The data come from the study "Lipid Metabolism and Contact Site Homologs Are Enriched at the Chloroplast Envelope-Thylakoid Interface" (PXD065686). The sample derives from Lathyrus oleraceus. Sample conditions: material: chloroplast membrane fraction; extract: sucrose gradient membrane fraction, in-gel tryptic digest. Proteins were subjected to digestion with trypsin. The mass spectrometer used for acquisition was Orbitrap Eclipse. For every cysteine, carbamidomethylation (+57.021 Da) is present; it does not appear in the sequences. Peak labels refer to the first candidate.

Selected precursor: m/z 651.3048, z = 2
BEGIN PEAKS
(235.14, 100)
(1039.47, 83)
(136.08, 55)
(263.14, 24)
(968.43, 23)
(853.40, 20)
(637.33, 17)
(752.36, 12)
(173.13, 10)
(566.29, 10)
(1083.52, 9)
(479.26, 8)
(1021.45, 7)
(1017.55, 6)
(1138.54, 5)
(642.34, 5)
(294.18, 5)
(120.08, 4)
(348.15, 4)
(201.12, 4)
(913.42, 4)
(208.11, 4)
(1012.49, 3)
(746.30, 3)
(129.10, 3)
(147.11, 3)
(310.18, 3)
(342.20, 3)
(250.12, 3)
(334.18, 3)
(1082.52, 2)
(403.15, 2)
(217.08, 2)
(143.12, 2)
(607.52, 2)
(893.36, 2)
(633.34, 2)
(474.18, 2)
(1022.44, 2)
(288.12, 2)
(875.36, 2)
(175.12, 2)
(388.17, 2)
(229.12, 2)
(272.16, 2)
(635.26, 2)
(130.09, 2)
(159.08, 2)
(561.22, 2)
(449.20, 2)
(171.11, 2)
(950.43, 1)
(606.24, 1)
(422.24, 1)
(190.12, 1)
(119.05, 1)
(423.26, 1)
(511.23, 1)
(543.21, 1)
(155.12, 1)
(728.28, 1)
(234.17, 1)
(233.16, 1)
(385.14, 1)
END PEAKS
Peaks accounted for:
  120.08 imm. F
  129.10 y(1)-H2O
  130.09 y(1)-NH3
  136.08 imm. Y
  143.12 internal-VA-CO
  147.11 y(1)
  159.08 internal-AS
  171.11 internal-VA
  217.08 internal-DT
  235.14 a(2)
  263.14 b(2)
  288.12 internal-ADT
  294.18 y(2)
  334.18 b(3)
  403.15 internal-ADTD
  422.24 y(3)
  449.20 b(4)
  479.26 y(4)
  511.23 y(10)-H2O++
  566.29 y(5)
  637.33 y(6)
  752.36 y(7)
  853.40 y(8)
  968.43 y(9)
  1021.45 y(10)-H2O
  1022.44 y(10)-NH3
  1039.47 y(10)
  1138.54 y(11)
Potential peptides:
1. YVADTDASGQFK | 0.99
Modifications: none
Error: +1.2 ppm
Intensity explained: 80%
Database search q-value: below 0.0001
Measured neutral mass: 1300.595 Da